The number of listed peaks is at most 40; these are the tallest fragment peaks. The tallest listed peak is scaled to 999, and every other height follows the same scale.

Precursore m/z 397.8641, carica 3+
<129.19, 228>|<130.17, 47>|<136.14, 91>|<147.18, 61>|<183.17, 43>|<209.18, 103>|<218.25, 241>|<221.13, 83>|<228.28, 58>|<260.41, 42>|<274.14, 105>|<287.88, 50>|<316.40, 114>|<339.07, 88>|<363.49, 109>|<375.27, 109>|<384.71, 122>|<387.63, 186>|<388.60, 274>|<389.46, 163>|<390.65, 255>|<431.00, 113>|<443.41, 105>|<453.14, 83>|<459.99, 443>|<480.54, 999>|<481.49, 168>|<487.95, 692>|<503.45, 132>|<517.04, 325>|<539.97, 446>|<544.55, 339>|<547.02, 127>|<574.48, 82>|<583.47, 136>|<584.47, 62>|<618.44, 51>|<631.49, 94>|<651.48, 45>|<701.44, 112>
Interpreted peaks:
147.18,y1 +K
260.41,y2 +L
544.55,y5 +RGA
453.14,y9^2+
517.04,y10^2+ +E
129.19,y1-18
Shortlist:
1. [+43.0058]-DEM[+15.9949]AAARGALK (55%)
2. NSEMRNAIEK (5%)
More than one sequence is compatible with the scan.
Measured neutral mass: 1190.570 Da

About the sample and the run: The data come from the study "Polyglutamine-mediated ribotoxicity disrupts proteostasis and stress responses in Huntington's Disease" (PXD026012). Organisms in this study: Homo sapiens and Mus musculus. Recorded for this sample: method: CID, ion trap MS/MS peak list (MaxQuant). enzyme=trypsin. Fragments were measured at unit resolution, so match them within 0.5 m/z.